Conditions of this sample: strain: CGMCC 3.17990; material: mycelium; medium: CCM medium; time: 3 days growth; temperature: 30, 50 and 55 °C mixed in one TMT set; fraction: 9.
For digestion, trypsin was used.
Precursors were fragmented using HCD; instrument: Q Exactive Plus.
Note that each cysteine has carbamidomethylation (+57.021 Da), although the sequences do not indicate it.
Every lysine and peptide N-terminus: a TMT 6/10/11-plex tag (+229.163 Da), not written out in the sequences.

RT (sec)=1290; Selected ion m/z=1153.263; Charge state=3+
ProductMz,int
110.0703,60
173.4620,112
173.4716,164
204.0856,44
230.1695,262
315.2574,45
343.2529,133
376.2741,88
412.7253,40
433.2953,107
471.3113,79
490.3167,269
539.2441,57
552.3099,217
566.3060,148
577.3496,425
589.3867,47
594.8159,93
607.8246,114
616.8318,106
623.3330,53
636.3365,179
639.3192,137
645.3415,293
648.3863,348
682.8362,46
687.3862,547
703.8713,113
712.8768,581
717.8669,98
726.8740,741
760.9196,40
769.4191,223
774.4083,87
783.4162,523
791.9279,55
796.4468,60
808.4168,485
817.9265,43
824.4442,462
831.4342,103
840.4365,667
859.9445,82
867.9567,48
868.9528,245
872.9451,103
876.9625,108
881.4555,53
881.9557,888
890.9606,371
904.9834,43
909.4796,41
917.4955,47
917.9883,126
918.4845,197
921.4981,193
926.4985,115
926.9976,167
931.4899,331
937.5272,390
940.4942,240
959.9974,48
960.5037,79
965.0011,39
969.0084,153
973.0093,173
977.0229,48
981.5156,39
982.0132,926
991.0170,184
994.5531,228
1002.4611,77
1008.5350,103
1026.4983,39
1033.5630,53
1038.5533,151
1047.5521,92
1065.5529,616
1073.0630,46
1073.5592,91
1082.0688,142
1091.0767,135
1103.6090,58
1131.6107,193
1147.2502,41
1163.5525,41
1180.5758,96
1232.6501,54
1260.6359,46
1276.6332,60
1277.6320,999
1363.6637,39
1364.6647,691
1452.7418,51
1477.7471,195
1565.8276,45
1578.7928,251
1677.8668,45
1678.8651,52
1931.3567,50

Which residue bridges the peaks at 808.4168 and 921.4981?
gap=113.0813; residue=leucine or isoleucine (L/I); residue mass=113.0841

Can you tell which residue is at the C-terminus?
K, lysine.

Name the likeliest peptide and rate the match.
LQTDHIGHTGYINTVTISPDGSLCASGGK, high, 99%

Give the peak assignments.
m/z 110.0703: immonium H
m/z 230.1695: tag ion
m/z 315.2574: a1+
m/z 343.2529: b1+
m/z 376.2741: y1+
m/z 412.7253: b5++
m/z 433.2953: y2+
m/z 471.3113: b2+
m/z 490.3167: y3+
m/z 566.3060: b8++
m/z 577.3496: y4+
m/z 607.8246: b9-H2O++
m/z 616.8318: b9++
m/z 636.3365: b10-H2O++
m/z 639.3192: y11++
m/z 645.3415: b10++
m/z 648.3863: y5+
m/z 682.8362: y12++
m/z 687.3862: b4+
m/z 717.8669: b11-H2O++
m/z 726.8740: b11++
m/z 774.4083: b12-H2O++
m/z 783.4162: b12++
m/z 796.4468: a5+
m/z 808.4168: y6+
m/z 824.4442: b5+
m/z 831.4342: b13-H2O++
m/z 840.4365: b13++
m/z 881.9557: b14-H2O++
m/z 890.9606: b14++
m/z 921.4981: y7+
m/z 931.4899: b15-H2O++
m/z 937.5272: b6+
m/z 940.4942: b15++
m/z 982.0132: b16-H2O++
m/z 991.0170: b16++
m/z 994.5531: b7+
m/z 1008.5350: y8+
m/z 1038.5533: b17-H2O++
m/z 1047.5521: b17++
m/z 1065.5529: y9+
m/z 1082.0688: b18-H2O++
m/z 1091.0767: b18++
m/z 1103.6090: a8+
m/z 1131.6107: b8+
m/z 1147.2502: precursor-H2O+++
m/z 1163.5525: y10-NH3+
m/z 1180.5758: y10+
m/z 1232.6501: b9+
m/z 1260.6359: b22-NH3++
m/z 1277.6320: y11+
m/z 1364.6647: y12+
m/z 1452.7418: b11+
m/z 1477.7471: y13+
m/z 1565.8276: b12+
m/z 1578.7928: y14+
m/z 1677.8668: y15+
m/z 1678.8651: y15+ M+1

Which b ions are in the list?
b1, b2, b4, b5, b6, b7, b8, b9, b10, b11, b12, b13, b14, b15, b16, b17 and b18.